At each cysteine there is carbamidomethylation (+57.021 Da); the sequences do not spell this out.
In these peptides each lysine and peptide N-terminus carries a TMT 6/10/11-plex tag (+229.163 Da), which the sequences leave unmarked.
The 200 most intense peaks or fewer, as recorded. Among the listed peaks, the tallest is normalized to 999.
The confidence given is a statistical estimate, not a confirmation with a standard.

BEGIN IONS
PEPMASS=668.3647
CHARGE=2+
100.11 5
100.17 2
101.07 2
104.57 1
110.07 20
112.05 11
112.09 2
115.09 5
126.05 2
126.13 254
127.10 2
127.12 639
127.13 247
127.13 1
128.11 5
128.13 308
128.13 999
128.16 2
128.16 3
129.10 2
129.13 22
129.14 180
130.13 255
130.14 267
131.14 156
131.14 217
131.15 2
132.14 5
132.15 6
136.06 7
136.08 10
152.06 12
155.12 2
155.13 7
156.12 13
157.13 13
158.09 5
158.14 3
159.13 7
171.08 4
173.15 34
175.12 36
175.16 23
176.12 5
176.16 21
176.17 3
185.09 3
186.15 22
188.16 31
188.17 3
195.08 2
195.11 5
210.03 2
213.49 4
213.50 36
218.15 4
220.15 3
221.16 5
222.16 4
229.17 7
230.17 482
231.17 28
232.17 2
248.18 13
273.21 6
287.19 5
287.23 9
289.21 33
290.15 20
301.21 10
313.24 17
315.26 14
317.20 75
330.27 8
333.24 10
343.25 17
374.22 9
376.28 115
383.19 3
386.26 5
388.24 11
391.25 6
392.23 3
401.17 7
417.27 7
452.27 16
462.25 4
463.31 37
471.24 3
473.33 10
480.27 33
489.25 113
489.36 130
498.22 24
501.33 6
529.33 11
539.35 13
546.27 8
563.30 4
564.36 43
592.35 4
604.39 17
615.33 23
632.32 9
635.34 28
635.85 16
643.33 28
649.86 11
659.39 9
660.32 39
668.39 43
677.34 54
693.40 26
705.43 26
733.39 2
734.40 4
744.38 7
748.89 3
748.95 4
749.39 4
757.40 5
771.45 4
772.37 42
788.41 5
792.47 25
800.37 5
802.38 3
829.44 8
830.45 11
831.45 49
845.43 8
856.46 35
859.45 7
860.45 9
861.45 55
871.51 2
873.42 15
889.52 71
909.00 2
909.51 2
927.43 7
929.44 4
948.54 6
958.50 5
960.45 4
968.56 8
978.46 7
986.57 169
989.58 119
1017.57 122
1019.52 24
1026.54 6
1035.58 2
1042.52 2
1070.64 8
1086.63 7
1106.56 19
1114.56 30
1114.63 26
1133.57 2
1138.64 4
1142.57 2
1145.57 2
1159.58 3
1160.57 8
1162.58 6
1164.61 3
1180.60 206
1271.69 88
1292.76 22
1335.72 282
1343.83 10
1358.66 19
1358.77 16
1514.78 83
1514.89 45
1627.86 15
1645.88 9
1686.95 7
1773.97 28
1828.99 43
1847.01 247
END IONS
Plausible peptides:
* SYYETSK	90%
PTMs: only the fixed ones
Chemical formula: C55[13C]8H96N10[15N]2O19
Calculated monoisotopic mass: 1334.7124 Da
Error: +1.8 ppm
Neutral mass: 1334.715 Da
Residues whose order the peaks leave open: none
Fragment assignments:
  126.13 reporter
  127.12 reporter
  127.13 reporter
  127.13 reporter
  128.13 reporter
  128.13 reporter
  129.13 reporter
  129.14 reporter
  130.13 reporter
  130.14 reporter
  131.14 reporter
  131.14 reporter
  131.15 reporter
  132.14 reporter isotope
  132.15 reporter isotope
  136.08 imm. Y
  230.17 intact tag
  231.17 intact tag isotope
  232.17 intact tag 2nd isotope
  289.21 a1
  317.20 b1
  376.28 y1
  452.27 a2
  462.25 b2-H2O
  463.31 y2
  480.27 b2
  564.36 y3
  615.33 a3
  643.33 b3
  693.40 y4
  744.38 a4
  772.37 b4
  845.43 a5
  856.46 y5
  873.42 b5
  960.45 b6
  1019.52 y6
  1335.72 prec

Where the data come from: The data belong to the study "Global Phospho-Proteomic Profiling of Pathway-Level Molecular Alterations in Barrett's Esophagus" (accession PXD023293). Taxon: Homo sapiens. Recorded for this sample: material: esophageal biopsy; multiplexed: Barrett's esophagus, paired adjacent normal and non-Barrett's control biopsies. Protein cleavage by trypsin. Acquired on Q Exactive HF-X. These are deconvoluted peaks, so an ion of higher charge, the precursor included, can appear at its 1+ m/z.